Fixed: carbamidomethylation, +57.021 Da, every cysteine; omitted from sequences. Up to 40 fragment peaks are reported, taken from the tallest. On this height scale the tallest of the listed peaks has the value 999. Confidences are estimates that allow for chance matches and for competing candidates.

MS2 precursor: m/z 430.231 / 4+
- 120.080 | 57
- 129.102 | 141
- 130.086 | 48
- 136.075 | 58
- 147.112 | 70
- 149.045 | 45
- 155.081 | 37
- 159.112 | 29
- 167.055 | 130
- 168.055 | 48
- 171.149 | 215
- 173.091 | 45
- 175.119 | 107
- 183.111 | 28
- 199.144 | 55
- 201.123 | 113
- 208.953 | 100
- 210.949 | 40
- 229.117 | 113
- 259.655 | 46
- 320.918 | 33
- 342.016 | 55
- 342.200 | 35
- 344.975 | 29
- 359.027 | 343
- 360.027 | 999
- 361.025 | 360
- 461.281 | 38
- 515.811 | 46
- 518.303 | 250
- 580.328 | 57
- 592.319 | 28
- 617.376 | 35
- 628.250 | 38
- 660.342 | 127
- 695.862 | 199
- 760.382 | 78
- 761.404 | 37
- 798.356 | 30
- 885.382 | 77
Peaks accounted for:
ion	m/z
y1 +K	147.112
y4 +SAR	461.281
y5 +G	518.303
y5++	259.655
y6 +V	617.376
y10++	515.811
y11++ +E	580.328
y12++ +C	660.342
y13++ +A	695.862
y14++ +E	760.382
b2 +VV	199.144
y1-H2O	129.102
y1-NH3	130.086
a2	171.149
Ranking:
#1 VVEACERLGSVGSARK	confident, 99%
Mods: only the fixed ones | Elemental formula: C70H124N24O24S | Matched intensity: 32% | Bond coverage: 9 of 15 | Measured neutral mass: 1716.895 Da | Residues whose order the peaks leave open: R7-S10, S13-R15

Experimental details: Conditions of this sample: organism: Homo sapiens; material: dental calculus (archaeological). The peptides come from proteins digested with trypsin. Instrument and fragmentation method: Q Exactive Plus, HCD.